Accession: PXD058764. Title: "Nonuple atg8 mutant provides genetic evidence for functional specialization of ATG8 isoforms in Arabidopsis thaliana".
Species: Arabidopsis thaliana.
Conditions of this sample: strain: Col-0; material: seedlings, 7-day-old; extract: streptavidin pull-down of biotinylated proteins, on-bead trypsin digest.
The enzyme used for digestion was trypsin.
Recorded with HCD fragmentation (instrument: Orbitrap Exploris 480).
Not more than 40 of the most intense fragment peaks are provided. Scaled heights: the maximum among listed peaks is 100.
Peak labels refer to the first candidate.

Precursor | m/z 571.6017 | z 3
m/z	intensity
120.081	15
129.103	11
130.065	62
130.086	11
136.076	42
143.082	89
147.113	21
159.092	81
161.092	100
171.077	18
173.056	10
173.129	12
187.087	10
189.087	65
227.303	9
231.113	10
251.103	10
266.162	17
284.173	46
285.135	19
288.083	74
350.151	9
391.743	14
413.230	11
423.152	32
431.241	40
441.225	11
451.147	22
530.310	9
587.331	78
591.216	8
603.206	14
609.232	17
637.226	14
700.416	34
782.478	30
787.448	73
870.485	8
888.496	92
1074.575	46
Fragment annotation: 147.11 y1 +K; 284.17 y2 +H; 431.24 y3 +F; 530.31 y4 +V; 587.33 y5 +G; 700.42 y6 +L; 787.45 y7 +S; 888.50 y8 +T; 1074.58 y9 +W; 189.09 b2 +ST; 129.10 y1-H2O; 130.09 y1-NH3; 266.16 y2-H2O; 413.23 y3-H2O; 870.49 y8-H2O; 171.08 b2-H2O; 161.09 a2; 173.06 int N[Deamidated]G; 285.14 int FH; 288.08 int N[Deamidated]GD; 350.15 int YW; 441.23 int GVFH; 451.15 int N[Deamidated]GDY; 120.08 immonium F; 136.08 immonium Y; 159.09 immonium W
Sequence: STN[Deamidated]GDYWTSLGVFHK
Assignment confidence: probable
PTMs: deamidation on N3 | Calculated monoisotopic mass: 1711.7842 Da | Intensity explained: 75% | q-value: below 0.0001 | Observed mass: 1711.783 Da